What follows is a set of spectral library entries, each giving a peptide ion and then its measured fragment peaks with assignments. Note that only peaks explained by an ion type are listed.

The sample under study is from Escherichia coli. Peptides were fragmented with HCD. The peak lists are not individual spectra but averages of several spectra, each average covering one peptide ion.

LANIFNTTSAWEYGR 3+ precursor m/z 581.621
120.079	0.529 imm F
136.074	0.135 imm Y
157.132	0.444 a2
159.090	0.588 imm W
175.118	0.264 y1
185.127	0.283 b2
299.169	0.424 b3
347.151	0.222 y5-NH3++
395.200	0.508 y3
524.242	0.790 y4
710.318	0.908 y5
781.357	0.482 y6
868.386	1.000 y7
969.426	0.215 y8
Confidence: very strong, 99%

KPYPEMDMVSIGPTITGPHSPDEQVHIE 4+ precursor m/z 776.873
398.205	0.549 y3
586.292	0.205 y16+++
754.371	0.149 y6
779.876	0.191 y14++
861.383	0.565 b7
878.932	0.784 y16++
898.433	0.194 y17-H2O++
907.438	1.000 y17++
966.457	0.289 y8
992.424	0.826 b8
1007.501	0.247 y19++
1053.490	0.154 y9
1091.494	0.401 b9
1160.516	0.523 b10-H2O
1178.527	0.398 b10
Confidence: very strong, 99%

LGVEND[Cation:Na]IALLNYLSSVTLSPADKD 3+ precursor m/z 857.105
129.102	0.456 internal-GV-CO
136.076	0.917 imm Y
143.118	0.090 a2
157.098	0.153 internal-GV
171.113	0.337 b2
228.135	0.155 internal-LN
229.119	0.171 internal-VE
244.129	0.229 y2-H2O
256.130	0.120 internal-SPA
262.140	0.304 y2
270.182	0.156 b3
284.124	0.330 internal-PAD
343.162	0.140 internal-VEN
371.156	0.188 internal-SPAD
377.167	0.240 y3
412.219	0.336 internal-PADK
545.257	1.000 y5
632.289	0.448 y6
745.377	0.101 y7
834.394	0.222 b8
846.422	0.216 y8
919.491	0.145 a9
947.483	0.610 b9
1060.570	0.151 b10
1119.553	0.194 y11
1146.620	0.110 a11
1174.608	0.397 b11
1309.677	0.219 a12
1337.674	0.158 b12
Confidence: very strong, 99%